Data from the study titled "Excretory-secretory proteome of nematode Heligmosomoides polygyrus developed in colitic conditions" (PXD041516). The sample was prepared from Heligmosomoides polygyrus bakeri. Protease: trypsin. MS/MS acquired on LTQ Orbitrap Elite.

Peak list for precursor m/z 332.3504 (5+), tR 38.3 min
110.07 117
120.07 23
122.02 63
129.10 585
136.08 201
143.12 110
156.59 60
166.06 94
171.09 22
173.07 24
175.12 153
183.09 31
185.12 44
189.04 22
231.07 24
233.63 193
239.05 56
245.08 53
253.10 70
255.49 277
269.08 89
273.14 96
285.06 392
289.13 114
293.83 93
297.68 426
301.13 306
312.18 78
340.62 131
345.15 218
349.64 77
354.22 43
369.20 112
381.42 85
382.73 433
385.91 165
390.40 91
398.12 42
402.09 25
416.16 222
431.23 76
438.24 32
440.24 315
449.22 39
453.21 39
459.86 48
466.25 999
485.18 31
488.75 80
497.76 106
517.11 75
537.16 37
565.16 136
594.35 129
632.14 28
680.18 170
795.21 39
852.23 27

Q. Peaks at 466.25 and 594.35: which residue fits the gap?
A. Observed difference: 128.10. Matching residue: lysine (K). Residue mass: 128.09.

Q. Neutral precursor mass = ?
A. The neutral mass is 1656.716 Da, from (m/z − 1.00728) × 5.

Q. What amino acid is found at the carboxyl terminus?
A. R (arginine).

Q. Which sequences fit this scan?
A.
1) VYHDC(mmts)DDGIKPGHR: 99%

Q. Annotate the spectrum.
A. 466.25 [y4], 382.73 [y7^2+], 297.68 [y5^2+], 440.24 [y8^2+], 301.13 [internal YH], 255.49 [y7^3+], 416.16 [internal YHD], 136.08 [immonium Y], 233.63 [y4^2+], 175.12 [y1], 594.35 [y5], 110.07 [immonium H], 369.20 [y3], 497.76 [y9^2+], 293.83 [y8^3+], 312.18 [y2], 517.11 [internal HDC(mmts)D], 156.59 [y2^2+], 354.22 [y6^2+], 449.22 [y4-NH3], 402.09 [internal HDC(mmts)]